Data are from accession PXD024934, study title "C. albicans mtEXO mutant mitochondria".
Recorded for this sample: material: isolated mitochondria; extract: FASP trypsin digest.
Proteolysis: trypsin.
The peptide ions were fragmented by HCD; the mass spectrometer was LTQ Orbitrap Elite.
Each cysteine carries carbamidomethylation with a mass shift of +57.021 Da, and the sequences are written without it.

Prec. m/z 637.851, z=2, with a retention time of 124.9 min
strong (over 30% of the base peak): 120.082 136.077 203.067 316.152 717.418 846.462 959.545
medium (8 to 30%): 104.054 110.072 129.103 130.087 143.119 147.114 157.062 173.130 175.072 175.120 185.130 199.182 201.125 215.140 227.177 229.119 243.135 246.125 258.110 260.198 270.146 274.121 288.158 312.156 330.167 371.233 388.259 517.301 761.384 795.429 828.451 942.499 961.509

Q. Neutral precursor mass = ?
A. Neutral mass = 2 × (m/z − 1.00728) = 1273.687 Da.

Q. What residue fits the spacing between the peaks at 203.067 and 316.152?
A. Between the peaks lies a gap of 113.085, matching leucine or isoleucine (L/I), for which the residue mass is 113.084.

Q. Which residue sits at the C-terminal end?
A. It is lysine (K).

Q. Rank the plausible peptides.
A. {"SDILESIEQLK": "99%"}

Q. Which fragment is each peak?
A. y_1-H2O (129.10); y_1-NH3 (130.09); y_1 (147.11); int. SI-CO (173.13); a_2 (175.07); int. IL-CO (199.18); int. SI (201.13); b_2 (203.07); int. LE-CO (215.14); int. IL (227.18); int. DI (229.12); int. LE (243.14); int. EQ (258.11); y_2 (260.20); a_3 (288.16); int. LES-H2O (312.16); b_3 (316.15); int. LES (330.17); y_3-NH3 (371.23); y_3 (388.26); y_4 (517.30); y_6 (717.42); y_7-H2O (828.45); y_7 (846.46); y_8 (959.55)

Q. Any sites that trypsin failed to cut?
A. It has none.